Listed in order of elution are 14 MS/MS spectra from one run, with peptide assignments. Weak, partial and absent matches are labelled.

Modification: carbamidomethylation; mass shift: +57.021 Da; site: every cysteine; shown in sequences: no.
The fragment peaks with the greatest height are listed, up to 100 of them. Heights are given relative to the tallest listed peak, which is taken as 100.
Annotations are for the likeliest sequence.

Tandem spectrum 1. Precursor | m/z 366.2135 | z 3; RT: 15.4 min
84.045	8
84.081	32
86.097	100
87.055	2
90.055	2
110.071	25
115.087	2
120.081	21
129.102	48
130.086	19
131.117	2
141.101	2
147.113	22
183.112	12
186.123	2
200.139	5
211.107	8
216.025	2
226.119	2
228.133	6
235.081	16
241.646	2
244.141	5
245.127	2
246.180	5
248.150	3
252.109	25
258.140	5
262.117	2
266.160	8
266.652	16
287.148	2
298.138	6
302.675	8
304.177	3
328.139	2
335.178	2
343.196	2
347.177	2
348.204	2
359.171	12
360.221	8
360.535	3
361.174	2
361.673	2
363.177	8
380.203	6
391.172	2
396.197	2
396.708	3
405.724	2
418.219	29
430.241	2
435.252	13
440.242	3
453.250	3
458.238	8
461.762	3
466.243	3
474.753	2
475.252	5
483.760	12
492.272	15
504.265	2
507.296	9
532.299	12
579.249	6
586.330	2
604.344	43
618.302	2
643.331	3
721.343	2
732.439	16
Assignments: y1 at 147.113, y2 at 246.180, y3 at 360.221, y4 at 507.296, y5 at 604.344, y5++ at 302.675, y6 at 732.439, y7++ at 435.252, y8++ at 492.272, b2 at 228.133, y1-H2O at 129.102, y1-NH3 at 130.086, y3-NH3 at 343.196, y8-NH3++ at 483.760, b2-NH3 at 211.107, a2 at 200.139, precursor-NH3+++ at 360.535, int. PF at 245.127, int. NH at 252.109, int. FN at 262.117, int. HK at 266.160, int. PFN at 359.171, int. NHK at 380.203, int. PFNV at 458.238, imm. K-NH3 at 84.081, imm. L/I at 86.097, imm. N at 87.055, imm. H at 110.071, imm. F at 120.081
Proposed peptides:
#1 LNHKPFNVK - confident

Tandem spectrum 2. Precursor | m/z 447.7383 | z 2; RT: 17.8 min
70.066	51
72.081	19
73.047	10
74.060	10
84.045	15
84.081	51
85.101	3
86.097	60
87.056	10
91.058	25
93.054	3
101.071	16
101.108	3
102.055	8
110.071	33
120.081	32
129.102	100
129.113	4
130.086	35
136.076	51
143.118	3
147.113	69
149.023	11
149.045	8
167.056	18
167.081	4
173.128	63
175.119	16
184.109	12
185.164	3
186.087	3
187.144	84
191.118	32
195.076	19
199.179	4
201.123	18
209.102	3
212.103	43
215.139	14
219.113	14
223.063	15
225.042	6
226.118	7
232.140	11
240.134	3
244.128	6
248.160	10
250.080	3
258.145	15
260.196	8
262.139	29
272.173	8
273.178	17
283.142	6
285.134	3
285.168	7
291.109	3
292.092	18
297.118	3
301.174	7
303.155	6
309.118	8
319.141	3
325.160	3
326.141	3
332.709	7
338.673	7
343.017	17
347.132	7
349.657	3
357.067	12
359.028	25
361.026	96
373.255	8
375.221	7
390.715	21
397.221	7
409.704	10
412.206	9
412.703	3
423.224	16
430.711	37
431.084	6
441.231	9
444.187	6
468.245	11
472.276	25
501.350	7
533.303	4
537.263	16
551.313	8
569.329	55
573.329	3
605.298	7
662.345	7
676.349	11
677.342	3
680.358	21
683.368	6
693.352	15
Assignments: y1 at 147.113, y2 at 262.139, y3 at 375.221, y4 at 472.276, y5 at 569.329, y5++ at 285.168, y6 at 683.368, y7++ at 390.715, b2 at 212.103, b3 at 326.141, y1-H2O at 129.102, y1-NH3 at 130.086, y2-H2O at 244.128, y5-H2O at 551.313, b2-NH3 at 195.076, b3-NH3 at 309.118, a1 at 87.056, a2 at 184.109, int. PPID at 423.224, imm. P at 70.066, imm. K-NH3 at 84.081, imm. L/I at 86.097, imm. K at 101.108
Proposed peptides:
#1 NPNPPIDK - confident

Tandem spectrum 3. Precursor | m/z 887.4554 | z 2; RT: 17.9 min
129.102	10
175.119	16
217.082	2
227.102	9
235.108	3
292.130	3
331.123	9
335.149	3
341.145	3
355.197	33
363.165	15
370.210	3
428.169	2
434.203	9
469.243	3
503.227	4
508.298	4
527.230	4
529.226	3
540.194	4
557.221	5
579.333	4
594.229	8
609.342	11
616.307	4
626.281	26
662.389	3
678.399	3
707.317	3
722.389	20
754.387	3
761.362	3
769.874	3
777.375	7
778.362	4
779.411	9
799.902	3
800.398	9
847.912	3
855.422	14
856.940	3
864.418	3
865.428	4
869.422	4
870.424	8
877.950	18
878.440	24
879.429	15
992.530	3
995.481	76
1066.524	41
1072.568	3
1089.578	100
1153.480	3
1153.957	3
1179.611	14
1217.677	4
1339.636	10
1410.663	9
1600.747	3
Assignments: y1 at 175.119, y4 at 508.298, y5 at 579.333, y6 at 678.399, y9 at 992.530, y10 at 1089.578, y11 at 1217.677, y11++ at 609.342, y13++ at 722.389, y14++ at 779.411, b2 at 217.082, b3 at 331.123, b5 at 557.221, b15++ at 800.398, y10-NH3 at 1072.568, b5-NH3 at 540.194, a5 at 529.226, precursor-H2O++ at 878.440, int. ENP at 341.145, int. PEK at 355.197, int. NPEK at 469.243
Proposed peptides:
#1 SENPEKPGQEVAPVHR - fairly confident

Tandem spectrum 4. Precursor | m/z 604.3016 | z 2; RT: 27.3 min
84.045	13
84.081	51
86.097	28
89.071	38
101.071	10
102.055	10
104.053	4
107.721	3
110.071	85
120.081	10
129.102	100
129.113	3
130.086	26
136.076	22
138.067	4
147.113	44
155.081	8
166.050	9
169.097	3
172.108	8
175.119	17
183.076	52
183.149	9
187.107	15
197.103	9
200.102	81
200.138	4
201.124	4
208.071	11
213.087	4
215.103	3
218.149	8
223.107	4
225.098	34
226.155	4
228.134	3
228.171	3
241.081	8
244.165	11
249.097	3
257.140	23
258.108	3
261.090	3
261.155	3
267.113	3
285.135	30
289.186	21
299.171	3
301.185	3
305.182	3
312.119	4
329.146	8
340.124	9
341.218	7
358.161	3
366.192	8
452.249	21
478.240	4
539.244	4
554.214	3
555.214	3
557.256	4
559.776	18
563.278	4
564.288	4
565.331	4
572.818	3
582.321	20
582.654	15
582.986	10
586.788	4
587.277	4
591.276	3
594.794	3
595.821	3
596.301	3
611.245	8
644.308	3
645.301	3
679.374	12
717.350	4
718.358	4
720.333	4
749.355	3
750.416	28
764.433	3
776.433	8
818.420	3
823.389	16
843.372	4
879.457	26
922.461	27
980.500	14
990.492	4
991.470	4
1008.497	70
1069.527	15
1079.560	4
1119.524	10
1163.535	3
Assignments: y1 at 147.113, y2 at 218.149, y3 at 289.186, y4 at 452.249, y5 at 565.331, y6 at 679.374, y7 at 750.416, y8 at 879.457, y9 at 1008.497, b2 at 200.102, b3 at 329.146, y1-H2O at 129.102, y1-NH3 at 130.086, y2-H2O at 200.138, y2-NH3 at 201.124, y9-H2O at 990.492, y9-NH3 at 991.470, y10-NH3 at 1119.524, y10-H2O++ at 559.776, b2-NH3 at 183.076, b3-NH3 at 312.119, a2 at 172.108, int. ANL at 299.171, imm. E-H2O at 84.045, imm. K-NH3 at 84.081, imm. L/I at 86.097, imm. Q at 101.071, imm. E at 102.055, imm. Y at 136.076
Proposed peptides:
#1 AQEEANLYAAK - confident

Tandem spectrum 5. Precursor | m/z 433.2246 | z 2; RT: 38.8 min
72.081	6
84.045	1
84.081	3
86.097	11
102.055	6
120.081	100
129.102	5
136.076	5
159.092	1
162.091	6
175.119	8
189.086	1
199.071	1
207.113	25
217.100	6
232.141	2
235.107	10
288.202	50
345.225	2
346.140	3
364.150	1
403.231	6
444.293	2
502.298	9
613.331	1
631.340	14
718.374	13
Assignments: y1 at 175.119, y2 at 288.202, y3 at 403.231, y4 at 502.298, y5 at 631.340, y6 at 718.374, b2 at 235.107, b3 at 364.150, y5-H2O at 613.331, b2-H2O at 217.100, b3-H2O at 346.140, a2 at 207.113, imm. V at 72.081, imm. E-H2O at 84.045, imm. L/I at 86.097, imm. E at 102.055, imm. F at 120.081
Proposed peptides:
#1 FSEVDIR - confident

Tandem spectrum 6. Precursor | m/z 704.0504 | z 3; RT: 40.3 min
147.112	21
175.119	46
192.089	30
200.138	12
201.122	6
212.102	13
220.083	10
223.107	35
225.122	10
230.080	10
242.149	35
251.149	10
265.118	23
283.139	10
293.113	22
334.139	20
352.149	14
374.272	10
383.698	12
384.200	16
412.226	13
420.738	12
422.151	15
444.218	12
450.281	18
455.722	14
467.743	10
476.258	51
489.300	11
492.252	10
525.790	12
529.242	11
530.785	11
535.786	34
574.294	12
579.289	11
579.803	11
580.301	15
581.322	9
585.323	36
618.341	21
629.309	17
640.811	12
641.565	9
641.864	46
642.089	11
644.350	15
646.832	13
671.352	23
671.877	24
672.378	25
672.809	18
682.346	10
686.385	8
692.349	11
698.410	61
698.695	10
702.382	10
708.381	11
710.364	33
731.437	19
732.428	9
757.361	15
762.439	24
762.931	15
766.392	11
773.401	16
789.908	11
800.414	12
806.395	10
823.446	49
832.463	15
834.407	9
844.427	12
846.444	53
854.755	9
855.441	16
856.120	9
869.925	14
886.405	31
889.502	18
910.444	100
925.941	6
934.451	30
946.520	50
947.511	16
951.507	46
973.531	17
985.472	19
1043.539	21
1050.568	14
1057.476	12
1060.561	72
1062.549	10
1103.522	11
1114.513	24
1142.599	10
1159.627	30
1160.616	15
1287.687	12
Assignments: y1 at 147.112, y3 at 374.272, y4 at 489.300, y5 at 618.341, y6 at 731.437, y7 at 832.463, y8 at 889.502, y9 at 946.520, y10 at 1060.561, y10++ at 530.785, y11 at 1159.627, y12 at 1287.687, y12++ at 644.350, b2 at 200.138, b4 at 450.281, b5 at 581.322, b6 at 710.364, b7 at 823.446, b7++ at 412.226, b8 at 951.507, b8++ at 476.258, b9 at 1050.568, b9++ at 525.790, y10-NH3 at 1043.539, y11-NH3 at 1142.599, b6-H2O at 692.349, b8-NH3++ at 467.743, b10-NH3++ at 574.294
Proposed peptides:
#1 KAHIMEIQVNGGTIEDKVK - confident

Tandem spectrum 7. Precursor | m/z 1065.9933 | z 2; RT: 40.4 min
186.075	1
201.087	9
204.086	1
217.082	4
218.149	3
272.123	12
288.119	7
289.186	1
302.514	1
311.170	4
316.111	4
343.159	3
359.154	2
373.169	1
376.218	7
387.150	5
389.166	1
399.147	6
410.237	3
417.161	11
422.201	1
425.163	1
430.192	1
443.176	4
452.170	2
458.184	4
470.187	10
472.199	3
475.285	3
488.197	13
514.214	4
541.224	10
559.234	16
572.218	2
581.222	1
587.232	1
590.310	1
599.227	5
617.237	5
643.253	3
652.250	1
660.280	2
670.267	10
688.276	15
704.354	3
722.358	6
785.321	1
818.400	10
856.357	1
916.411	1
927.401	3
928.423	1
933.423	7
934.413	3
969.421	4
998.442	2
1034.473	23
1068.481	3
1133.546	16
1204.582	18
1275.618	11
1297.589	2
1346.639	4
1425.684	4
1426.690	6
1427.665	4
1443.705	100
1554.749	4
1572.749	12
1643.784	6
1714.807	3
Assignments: y2 at 218.149, y3 at 289.186, y4 at 376.218, y5 at 475.285, y6 at 590.310, y7 at 704.354, y8 at 818.400, y9 at 933.423, y10 at 1034.473, y11 at 1133.546, y12 at 1204.582, y13 at 1275.618, y14 at 1346.639, y15 at 1443.705, y15++ at 722.358, y16 at 1572.749, y17 at 1643.784, y18 at 1714.807, b2 at 217.082, b3 at 288.119, b4 at 417.161, b5 at 488.197, b6 at 559.234, b7 at 688.276, b8 at 785.321, b9 at 856.357, b10 at 927.401, b11 at 998.442, y9-NH3 at 916.411, y15-H2O at 1425.684, y15-NH3 at 1426.690, y16-H2O at 1554.749, b4-H2O at 399.147, b5-H2O at 470.187, b6-H2O at 541.224, b7-H2O at 670.267, a4 at 389.166, a7 at 660.280, int. AE at 201.087, int. AEA at 272.123, int. PAAA at 311.170, int. DAE at 316.111, int. AEAA at 343.159, int. DVSA at 373.169, int. DAEA at 387.150, int. PAAAV at 410.237, int. VTDN at 430.192
Proposed peptides:
#1 TDAEAAEPAAAVTDNNDVSAAK - confident

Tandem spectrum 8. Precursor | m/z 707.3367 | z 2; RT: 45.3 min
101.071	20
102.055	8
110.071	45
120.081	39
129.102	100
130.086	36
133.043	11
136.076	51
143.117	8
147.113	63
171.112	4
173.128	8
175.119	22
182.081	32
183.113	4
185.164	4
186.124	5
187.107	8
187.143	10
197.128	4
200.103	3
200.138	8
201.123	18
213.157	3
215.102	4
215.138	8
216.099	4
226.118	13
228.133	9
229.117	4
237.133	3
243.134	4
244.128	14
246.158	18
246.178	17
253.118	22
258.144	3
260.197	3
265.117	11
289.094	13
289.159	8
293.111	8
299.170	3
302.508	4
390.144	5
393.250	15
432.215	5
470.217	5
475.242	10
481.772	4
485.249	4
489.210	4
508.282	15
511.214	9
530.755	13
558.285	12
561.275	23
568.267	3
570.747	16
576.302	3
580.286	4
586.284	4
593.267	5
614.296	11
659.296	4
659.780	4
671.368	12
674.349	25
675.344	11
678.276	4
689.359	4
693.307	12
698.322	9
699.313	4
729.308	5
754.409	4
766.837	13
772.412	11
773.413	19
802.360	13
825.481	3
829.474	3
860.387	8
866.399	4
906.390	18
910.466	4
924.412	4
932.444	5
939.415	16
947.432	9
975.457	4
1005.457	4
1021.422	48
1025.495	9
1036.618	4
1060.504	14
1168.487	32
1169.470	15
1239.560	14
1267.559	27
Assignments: y1 at 147.113, y2 at 246.178, y3 at 393.250, y4 at 508.282, y10++ at 561.275, b2 at 293.111, b6 at 678.276, b8 at 906.390, b9 at 1021.422, b9++ at 511.214, b10 at 1168.487, b11 at 1267.559, y1-H2O at 129.102, y1-NH3 at 130.086, a2 at 265.117, a11 at 1239.560, precursor-H2O++ at 698.322, imm. E at 102.055, imm. F at 120.081, imm. Y at 136.076
Proposed peptides:
#1 YEGGRDLDDFVK - confident

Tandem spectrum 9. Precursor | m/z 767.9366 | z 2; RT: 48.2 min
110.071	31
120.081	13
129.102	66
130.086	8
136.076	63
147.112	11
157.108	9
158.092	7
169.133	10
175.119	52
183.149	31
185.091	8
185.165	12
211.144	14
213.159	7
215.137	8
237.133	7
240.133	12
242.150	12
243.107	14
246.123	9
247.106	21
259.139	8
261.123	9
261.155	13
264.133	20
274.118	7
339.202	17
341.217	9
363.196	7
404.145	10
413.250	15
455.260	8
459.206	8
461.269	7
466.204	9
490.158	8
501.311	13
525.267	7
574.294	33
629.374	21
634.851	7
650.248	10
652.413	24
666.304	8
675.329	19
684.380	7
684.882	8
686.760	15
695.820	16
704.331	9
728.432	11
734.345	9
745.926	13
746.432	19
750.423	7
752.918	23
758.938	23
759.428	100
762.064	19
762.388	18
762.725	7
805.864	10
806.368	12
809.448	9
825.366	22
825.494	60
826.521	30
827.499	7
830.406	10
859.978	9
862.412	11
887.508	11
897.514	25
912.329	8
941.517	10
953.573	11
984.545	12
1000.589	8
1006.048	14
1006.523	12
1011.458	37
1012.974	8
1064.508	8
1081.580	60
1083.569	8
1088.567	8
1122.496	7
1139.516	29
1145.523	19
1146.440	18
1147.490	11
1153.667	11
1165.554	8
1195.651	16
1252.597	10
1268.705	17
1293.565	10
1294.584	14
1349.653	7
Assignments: y1 at 175.119, y3 at 363.196, b7 at 887.508, b8 at 1000.589, y1-H2O at 157.108, y1-NH3 at 158.092, y2-NH3 at 259.139, precursor-H2O++ at 758.938, precursor-NH3++ at 759.428, imm. Y at 136.076
Proposed peptides:
#1 RINQIYVIATSTR - fairly confident

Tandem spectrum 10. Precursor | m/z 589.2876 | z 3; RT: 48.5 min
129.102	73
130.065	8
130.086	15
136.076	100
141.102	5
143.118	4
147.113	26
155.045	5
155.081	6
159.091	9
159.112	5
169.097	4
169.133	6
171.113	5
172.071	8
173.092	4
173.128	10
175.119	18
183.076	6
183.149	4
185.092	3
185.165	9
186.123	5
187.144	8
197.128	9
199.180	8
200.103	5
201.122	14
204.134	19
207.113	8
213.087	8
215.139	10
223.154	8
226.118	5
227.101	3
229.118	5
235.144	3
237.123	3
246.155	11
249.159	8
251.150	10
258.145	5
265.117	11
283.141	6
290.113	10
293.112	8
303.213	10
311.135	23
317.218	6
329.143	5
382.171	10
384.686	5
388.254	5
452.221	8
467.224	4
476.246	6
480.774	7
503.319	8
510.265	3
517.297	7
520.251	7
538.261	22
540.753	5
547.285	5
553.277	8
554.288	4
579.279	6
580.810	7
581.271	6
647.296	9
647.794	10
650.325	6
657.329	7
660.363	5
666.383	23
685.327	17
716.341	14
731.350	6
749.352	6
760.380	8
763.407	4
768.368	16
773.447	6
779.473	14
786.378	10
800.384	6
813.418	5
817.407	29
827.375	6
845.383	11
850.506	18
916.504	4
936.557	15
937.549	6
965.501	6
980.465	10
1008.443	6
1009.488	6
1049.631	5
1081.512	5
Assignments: y1 at 147.113, y2 at 204.134, y3 at 317.218, y3++ at 159.112, y4 at 388.254, y5 at 517.297, y7 at 760.380, y8 at 817.407, y9 at 980.465, y10 at 1081.512, b2 at 251.150, b4 at 467.224, b5 at 538.261, b6 at 685.327, b7 at 786.378, y1-H2O at 129.102, y1-NH3 at 130.086, y2-H2O at 186.123, y8-NH3 at 800.384, y14-H2O++ at 749.352, b5-H2O at 520.251, b7-H2O at 768.368, b7-H2O++ at 384.686, a2 at 223.154, a5 at 510.265, imm. Y at 136.076
Proposed peptides:
#1 HIDTAFTYGNEEAIGK - confident
Looks chimeric with: GNYEYFMQK [z=2] - b2 at 172.071, y4 at 553.277, y5 at 716.341, y6 at 845.383, y7 at 1008.443

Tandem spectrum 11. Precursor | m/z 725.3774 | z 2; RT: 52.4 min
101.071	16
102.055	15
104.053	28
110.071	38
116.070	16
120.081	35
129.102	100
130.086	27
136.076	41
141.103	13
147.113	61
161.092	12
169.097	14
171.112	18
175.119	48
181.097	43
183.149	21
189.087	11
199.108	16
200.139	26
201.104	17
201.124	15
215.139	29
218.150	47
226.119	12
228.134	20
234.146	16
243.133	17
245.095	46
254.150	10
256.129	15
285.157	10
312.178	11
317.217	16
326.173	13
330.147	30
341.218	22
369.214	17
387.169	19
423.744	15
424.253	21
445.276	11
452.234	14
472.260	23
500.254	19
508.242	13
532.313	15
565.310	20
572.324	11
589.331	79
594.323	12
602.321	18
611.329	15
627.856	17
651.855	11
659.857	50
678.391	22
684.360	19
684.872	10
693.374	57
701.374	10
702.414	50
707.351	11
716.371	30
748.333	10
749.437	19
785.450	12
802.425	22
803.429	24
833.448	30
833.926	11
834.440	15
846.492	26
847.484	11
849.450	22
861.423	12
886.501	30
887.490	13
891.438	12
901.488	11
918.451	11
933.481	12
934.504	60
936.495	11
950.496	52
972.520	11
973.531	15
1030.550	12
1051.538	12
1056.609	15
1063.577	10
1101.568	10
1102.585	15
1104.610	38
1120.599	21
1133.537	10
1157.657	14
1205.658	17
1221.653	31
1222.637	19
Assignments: y1 at 147.113, y2 at 218.150, y3 at 317.217, y4 at 445.276, y5 at 532.313, y6 at 589.331, y7 at 702.414, y8 at 849.450, y9 at 950.496, y10 at 1063.577, y11 at 1120.599, y12 at 1221.653, y12++ at 611.329, y13++ at 659.857, b3 at 330.147, b4 at 387.169, b5 at 500.254, b7 at 748.333, b8 at 861.423, b9 at 918.451, b11 at 1133.537, y1-H2O at 129.102, y1-NH3 at 130.086, y2-H2O at 200.139, y2-NH3 at 201.124, y8-CH4SO at 785.450, y9-CH4SO at 886.501, y9-NH3 at 933.481, y11-CH4SO at 1056.609, y11-H2O at 1102.585, y12-CH4SO at 1157.657, y12-H2O++ at 602.321, y13-CH4SO++ at 627.856, a2 at 201.104, a5 at 472.260, precursor-CH4SO++ at 693.374, precursor-H2O++ at 716.371, int. PTG at 256.129, int. PTGI at 369.214, imm. Q at 101.071, imm. M at 104.053
Proposed peptides:
#1 MPTGITM[+15.9949]IGSQVAK - confident

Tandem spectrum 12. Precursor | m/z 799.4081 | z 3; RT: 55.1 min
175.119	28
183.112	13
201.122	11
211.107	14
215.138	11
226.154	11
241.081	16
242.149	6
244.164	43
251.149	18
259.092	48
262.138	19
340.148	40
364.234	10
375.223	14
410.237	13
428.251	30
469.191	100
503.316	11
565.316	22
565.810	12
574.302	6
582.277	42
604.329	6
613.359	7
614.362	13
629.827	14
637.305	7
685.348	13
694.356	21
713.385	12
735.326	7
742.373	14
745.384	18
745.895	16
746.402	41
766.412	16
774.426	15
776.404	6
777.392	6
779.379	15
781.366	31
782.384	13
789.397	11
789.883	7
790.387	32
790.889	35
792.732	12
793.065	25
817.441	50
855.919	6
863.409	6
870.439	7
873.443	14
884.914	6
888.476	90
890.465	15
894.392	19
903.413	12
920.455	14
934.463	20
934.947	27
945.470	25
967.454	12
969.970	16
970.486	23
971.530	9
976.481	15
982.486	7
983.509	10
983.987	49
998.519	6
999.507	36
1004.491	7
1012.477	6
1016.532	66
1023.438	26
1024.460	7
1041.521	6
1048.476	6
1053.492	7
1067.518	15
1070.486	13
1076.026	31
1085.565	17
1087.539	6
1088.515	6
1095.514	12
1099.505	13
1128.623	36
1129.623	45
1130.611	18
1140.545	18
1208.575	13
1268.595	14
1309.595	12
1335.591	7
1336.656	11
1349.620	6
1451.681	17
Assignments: y5 at 604.329, y7 at 774.426, y11 at 1128.623, b11 at 1140.545, b12 at 1268.595, b20++ at 1004.491, y11 isotope at 1129.623
Proposed peptides:
#1 NNTYPHAASLAQPSGLAVSQELK - tentative

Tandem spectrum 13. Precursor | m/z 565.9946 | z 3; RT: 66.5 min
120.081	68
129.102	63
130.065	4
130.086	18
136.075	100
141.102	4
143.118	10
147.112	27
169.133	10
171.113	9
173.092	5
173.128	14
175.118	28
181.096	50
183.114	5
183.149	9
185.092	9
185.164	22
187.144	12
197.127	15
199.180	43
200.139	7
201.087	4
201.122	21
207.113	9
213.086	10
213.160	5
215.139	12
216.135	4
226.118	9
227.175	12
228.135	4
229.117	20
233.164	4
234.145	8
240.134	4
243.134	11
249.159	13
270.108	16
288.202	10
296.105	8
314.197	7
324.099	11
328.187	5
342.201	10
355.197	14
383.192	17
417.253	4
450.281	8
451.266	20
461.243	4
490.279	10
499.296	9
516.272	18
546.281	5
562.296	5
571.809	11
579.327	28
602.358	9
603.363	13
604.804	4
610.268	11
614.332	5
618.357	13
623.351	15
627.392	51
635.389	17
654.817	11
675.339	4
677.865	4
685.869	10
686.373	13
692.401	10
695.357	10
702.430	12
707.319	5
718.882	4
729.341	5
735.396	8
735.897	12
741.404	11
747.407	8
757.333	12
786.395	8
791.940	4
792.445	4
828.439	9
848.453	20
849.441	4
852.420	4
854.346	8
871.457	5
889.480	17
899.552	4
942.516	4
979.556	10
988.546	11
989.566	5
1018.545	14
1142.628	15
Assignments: y1 at 147.112, y5 at 623.351, y8 at 979.556, y8++ at 490.279, y9 at 1142.628, y9++ at 571.809, y12++ at 735.396, y13++ at 791.940, b2 at 227.175, b3 at 342.201, y1-H2O at 129.102, y1-NH3 at 130.086, a2 at 199.180, int. DLV at 328.187, int. KPE at 355.197, imm. Y at 136.075, y12++ isotope at 735.897, y13++ isotope at 792.445
Proposed peptides:
#1 ILDLVYDIKPELHK - confident

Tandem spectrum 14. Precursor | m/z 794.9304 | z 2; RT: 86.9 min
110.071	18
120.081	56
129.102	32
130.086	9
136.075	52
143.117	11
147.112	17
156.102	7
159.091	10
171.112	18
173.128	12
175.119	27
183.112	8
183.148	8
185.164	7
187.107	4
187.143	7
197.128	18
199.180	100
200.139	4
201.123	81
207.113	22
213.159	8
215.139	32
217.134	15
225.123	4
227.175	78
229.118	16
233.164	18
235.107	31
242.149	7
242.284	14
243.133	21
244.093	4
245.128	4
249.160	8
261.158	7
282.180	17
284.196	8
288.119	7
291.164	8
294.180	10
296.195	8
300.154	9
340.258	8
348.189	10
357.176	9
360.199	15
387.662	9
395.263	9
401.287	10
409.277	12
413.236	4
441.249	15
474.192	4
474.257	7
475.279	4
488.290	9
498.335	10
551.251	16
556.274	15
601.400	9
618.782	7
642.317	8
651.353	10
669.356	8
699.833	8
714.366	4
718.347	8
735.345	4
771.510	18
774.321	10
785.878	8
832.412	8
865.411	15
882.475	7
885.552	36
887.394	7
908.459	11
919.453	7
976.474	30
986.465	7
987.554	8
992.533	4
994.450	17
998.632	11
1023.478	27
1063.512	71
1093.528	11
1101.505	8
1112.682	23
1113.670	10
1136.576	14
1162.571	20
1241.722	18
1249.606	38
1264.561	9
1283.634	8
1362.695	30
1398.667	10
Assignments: y1 at 147.112, y2 at 294.180, y3 at 441.249, y4 at 556.274, y5 at 669.356, y6 at 832.412, y7 at 919.453, y8 at 976.474, y9 at 1063.512, y10 at 1162.571, y11 at 1249.606, y12 at 1362.695, b2 at 227.175, b3 at 340.258, y1-H2O at 129.102, y1-NH3 at 130.086, y5-H2O at 651.353, b4-H2O at 409.277, a2 at 199.180, imm. F at 120.081, imm. Y at 136.075
Proposed peptides:
#1 LILSVSGSYLDFFK - fairly confident

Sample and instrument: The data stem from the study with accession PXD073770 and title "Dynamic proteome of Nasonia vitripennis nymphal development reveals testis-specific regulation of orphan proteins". Taxonomy: Nasonia vitripennis. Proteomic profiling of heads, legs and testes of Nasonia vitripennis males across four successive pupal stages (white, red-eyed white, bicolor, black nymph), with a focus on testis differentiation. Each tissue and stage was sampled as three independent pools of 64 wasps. Digestion protease: trypsin. Note that the instrument was Q Exactive HF.